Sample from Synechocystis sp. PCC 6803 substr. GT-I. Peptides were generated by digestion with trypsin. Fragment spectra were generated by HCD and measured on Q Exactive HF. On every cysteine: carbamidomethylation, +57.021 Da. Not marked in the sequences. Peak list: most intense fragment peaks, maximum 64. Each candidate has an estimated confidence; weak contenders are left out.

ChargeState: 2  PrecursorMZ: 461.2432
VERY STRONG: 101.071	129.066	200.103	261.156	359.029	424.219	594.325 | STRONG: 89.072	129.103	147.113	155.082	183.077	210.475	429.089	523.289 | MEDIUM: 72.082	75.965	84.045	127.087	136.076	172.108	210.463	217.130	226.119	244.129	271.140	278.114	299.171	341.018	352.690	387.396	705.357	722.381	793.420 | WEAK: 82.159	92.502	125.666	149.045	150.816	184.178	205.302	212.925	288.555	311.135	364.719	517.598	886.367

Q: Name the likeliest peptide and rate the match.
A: GAAQAVYNK
Chance of being right: 0.99

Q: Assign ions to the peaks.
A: 147.113 y1, 261.156 y2, 424.219 y3, 523.289 y4, 594.325 y5, 722.381 y6, 793.420 y7, 129.066 b2, 200.103 b3, 129.103 y1-H2O, 244.129 y2-NH3, 705.357 y6-NH3, 311.135 b4-NH3, 101.071 a2, 172.108 a3, 271.140 internal-AAQ, 278.114 internal-YN, 299.171 internal-QAV, 72.082 imm(V), 84.045 imm(Q-NH3), 136.076 imm(Y)

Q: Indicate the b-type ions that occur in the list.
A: b2 and b3.